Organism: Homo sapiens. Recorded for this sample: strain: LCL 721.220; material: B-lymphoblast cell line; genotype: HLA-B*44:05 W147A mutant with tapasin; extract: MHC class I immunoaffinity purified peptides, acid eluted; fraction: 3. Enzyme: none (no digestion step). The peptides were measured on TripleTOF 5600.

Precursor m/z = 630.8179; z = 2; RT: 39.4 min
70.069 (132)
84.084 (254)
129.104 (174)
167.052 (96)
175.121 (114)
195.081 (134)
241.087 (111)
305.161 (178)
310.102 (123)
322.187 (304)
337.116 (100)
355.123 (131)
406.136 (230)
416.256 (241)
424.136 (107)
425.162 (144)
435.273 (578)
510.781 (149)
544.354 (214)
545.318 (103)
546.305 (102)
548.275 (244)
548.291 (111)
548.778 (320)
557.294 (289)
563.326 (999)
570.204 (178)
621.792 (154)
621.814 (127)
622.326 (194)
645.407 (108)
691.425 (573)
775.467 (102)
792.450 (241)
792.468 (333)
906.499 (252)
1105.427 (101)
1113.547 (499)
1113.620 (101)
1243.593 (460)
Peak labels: y4 563.326; y3 435.273; y5 691.425; y6 792.468; b9^2 isotope 548.778; y2 322.187; y7 906.499; b9^2 548.275; p-H2O^2 isotope 622.326; y2-NH3 305.161; b5 570.204; y8^2 510.781; b3 355.123; p-H2O^2 621.814; b2 241.087; y4-H2O 545.318; y4-NH3 546.305; y6-NH3 775.467; b3-H2O 337.116
What it could be:
1) [-17.0265]-QENNTKQLRF (almost certain, 99%)
Modifications: cyclisation to pyroglutamate on the N-terminus; Chemical formula: C54H85N17O18; Monoisotopic mass: 1259.6258 Da; Error: -3.6 ppm; Share of listed intensity explained: 56%; Backbone bonds with an ion: 8 of 9; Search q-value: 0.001; Protein: Nucleolysin TIAR (TIAL1, Q01085); Neutral mass: 1259.621 Da; Order not fixed by the main ion series: Q1-E2